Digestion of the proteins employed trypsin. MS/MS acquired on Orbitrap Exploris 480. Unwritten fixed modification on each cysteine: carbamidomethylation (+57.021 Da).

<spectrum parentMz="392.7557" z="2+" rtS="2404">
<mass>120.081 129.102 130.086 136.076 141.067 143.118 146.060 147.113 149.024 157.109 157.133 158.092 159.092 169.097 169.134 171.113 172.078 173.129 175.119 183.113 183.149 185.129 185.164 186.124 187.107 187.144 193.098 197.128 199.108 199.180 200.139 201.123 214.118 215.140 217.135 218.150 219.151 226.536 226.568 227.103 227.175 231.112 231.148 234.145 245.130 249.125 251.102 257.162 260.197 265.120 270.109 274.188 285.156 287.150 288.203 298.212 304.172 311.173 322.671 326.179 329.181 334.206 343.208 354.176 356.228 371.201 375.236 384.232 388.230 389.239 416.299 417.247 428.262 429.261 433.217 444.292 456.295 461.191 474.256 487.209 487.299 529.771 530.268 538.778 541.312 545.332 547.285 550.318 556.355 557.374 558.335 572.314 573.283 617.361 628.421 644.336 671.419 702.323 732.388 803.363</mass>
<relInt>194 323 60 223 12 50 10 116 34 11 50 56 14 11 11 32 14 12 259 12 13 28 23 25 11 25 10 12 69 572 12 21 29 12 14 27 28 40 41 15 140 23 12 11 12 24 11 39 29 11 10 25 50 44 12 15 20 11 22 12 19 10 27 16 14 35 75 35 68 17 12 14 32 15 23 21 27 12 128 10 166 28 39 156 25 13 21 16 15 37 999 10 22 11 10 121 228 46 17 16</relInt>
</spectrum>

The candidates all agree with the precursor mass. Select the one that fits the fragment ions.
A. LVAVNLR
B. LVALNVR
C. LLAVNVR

Select C (LLAVNVR). How many b and y ions does each candidate match? 3 for A, 4 for B and 8 for C.

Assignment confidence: 0.99
Fragment ions: 175.119 -> y1 +R; 274.188 -> y2 +V; 388.230 -> y3 +N; 487.299 -> y4 +V; 558.335 -> y5 +A; 671.419 -> y6 +L; 227.175 -> b2 +LL; 298.212 -> b3 +A; 157.109 -> y1-H2O; 158.092 -> y1-NH3; 257.162 -> y2-NH3; 371.201 -> y3-NH3; 541.312 -> y5-NH3; 199.180 -> a2; 143.118 -> int AV-CO; 157.133 -> int LA-CO; 171.113 -> int AV; 185.129 -> int LA; 186.124 -> int VN-CO; 214.118 -> int VN; 285.156 -> int AVN